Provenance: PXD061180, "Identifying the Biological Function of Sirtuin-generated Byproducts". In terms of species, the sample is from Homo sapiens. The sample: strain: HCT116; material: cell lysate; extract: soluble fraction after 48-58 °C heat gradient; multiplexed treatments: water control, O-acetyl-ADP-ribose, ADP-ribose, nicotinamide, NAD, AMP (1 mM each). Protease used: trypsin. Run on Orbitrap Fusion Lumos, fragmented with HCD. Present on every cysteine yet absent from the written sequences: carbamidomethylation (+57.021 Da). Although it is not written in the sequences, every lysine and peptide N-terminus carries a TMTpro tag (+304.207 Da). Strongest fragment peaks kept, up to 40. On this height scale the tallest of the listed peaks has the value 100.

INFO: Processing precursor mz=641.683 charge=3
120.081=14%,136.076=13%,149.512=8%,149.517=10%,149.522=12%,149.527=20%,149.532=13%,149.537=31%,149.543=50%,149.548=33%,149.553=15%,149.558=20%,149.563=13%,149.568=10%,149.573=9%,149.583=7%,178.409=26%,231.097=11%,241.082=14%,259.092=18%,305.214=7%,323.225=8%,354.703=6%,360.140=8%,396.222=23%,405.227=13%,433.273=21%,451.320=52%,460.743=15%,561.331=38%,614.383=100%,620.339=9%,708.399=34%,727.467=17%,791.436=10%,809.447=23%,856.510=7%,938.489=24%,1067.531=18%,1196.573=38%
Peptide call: QQFTEEEIYK
P(correct): 99%
Formula: C75[13C]14H137N15[15N]4O27; Calculated monoisotopic mass: 1922.0282 Da; Explained intensity: 57%; Bonds covered: 9 of 9; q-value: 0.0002; Source protein: RNA polymerase II-associated factor 1 homolog (PAF1, Q8N7H5); Species: Homo sapiens; Observed mass: 1922.027 Da; Residues the ladder does not order: none
Interpreted peaks:
- 451.320: y1
- 614.383: y2
- 727.467: y3
- 856.510: y4
- 433.273: b1
- 561.331: b2
- 708.399: b3
- 809.447: b4
- 938.489: b5
- 1067.531: b6
- 1196.573: b7
- 791.436: b4-H2O
- 231.097: int. TE
- 241.082: int. EE-H2O
- 259.092: int. EE
- 360.140: int. TEE
- 120.081: imm(F)
- 136.076: imm(Y)
- 305.214: whole tag